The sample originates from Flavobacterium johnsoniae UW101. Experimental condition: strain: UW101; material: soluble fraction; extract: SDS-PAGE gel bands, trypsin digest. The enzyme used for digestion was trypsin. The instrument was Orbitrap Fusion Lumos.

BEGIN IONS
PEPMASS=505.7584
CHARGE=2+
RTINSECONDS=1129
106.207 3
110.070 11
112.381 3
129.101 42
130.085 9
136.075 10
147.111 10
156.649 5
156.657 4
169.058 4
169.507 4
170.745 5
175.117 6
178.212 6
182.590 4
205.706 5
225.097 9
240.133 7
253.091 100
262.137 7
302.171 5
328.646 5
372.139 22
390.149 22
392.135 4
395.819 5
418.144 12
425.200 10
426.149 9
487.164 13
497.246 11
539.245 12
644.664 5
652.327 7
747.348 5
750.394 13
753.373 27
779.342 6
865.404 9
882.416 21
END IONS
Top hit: KETLNYDK - 0.99
Modified residues: none; Monoisotopic mass: 1009.5080 Da; Intensity explained: 36%; Cleavages seen: 7 of 7; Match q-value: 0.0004; Protein's organism: Flavobacterium johnsoniae; Neutral mass: 1009.502 Da; Order not fixed by the main ion series: none
Labelled peaks: 129.101 (y1-H2O); 753.373 (y6); 882.416 (y7); 539.245 (y4); 497.246 (precursor-NH3²⁺); 136.075 (imm(Y)); 425.200 (y3); 147.111 (y1); 130.085 (y1-NH3); 652.327 (y5); 240.133 (b2-H2O); 262.137 (y2)